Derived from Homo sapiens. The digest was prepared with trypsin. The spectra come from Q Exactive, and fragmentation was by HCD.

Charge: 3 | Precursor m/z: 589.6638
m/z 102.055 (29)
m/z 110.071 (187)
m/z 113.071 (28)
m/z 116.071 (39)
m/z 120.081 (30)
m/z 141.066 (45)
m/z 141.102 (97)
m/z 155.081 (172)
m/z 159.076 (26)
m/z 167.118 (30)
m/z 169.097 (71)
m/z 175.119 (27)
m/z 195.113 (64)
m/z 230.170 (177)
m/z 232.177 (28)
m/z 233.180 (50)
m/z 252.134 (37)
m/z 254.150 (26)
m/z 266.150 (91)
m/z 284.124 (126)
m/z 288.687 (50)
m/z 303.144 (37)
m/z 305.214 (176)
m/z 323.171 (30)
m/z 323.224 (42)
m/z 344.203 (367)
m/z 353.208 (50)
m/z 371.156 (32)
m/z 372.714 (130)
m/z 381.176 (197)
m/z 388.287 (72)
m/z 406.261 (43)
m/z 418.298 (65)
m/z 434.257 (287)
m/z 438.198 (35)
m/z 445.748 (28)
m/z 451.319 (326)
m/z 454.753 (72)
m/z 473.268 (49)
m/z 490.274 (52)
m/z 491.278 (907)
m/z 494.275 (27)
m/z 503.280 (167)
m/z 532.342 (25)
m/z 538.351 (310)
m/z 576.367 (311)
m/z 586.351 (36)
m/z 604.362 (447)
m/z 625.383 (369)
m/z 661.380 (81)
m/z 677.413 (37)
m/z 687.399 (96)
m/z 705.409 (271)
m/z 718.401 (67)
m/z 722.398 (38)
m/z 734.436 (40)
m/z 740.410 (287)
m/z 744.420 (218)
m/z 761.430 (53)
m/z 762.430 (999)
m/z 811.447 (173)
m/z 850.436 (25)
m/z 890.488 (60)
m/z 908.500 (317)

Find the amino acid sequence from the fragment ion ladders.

The precursor sits at m/z 589.6638 with charge 3+, so the neutral mass is 1765.970 Da.

y ladder from the C-terminus, baseline water + proton = 19.018:
y1 451.319: +432.301 = K(+304.21)
y2 538.351: +87.032 = S
y3 625.383: +87.032 = S
y4 740.410: +115.027 = D
y5 811.447: +71.037 = A
y6 908.500: +97.053 = P
Gap from the last y ion to MH+: 858.48 = an unresolved gap

With a proton (1.007) as the starting point, the b ladder from the N-terminus reads:
b1 434.257: +433.250 = E with the terminal +304.21
b2 491.278: +57.021 = G
b3 604.362: +113.084 = L/I
b4 705.409: +101.047 = T
b5 762.430: +57.021 = G

Between the cleavages of b 762.430 and y 908.500, by the precursor mass: 97.05 = P

This spectrum was matched to [+304.2071]-EGITGPPADSSK[+304.2071], which has a computed mass of 1765.971 Da. The ladders do not distinguish L from I.

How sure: near certain, 99%
Fragment matches:
m/z 102.055: immonium E
m/z 141.066: internal TG-H2O
m/z 141.102: internal PA-CO
m/z 155.081: internal GP
m/z 159.076: internal TG
m/z 167.118: internal PP-CO
m/z 169.097: internal PA
m/z 195.113: internal PP
m/z 252.134: internal GPP
m/z 266.150: internal PPA
m/z 284.124: internal PAD
m/z 305.214: intact tag
m/z 323.171: internal GPPA
m/z 371.156: internal PADS
m/z 381.176: internal PPAD
m/z 406.261: a1
m/z 434.257: b1
m/z 445.748: y6-H2O++
m/z 451.319: y1
m/z 454.753: y6++
m/z 473.268: b2-H2O
m/z 491.278: b2
m/z 494.275: y7-H2O++
m/z 503.280: y7++
m/z 538.351: y2
m/z 576.367: a3
m/z 586.351: b3-H2O
m/z 604.362: b3
m/z 625.383: y3
m/z 677.413: a4
m/z 687.399: b4-H2O
m/z 705.409: b4
m/z 722.398: y4-H2O
m/z 734.436: a5
m/z 740.410: y4
m/z 744.420: b5-H2O
m/z 762.430: b5
m/z 811.447: y5
m/z 890.488: y6-H2O
m/z 908.500: y6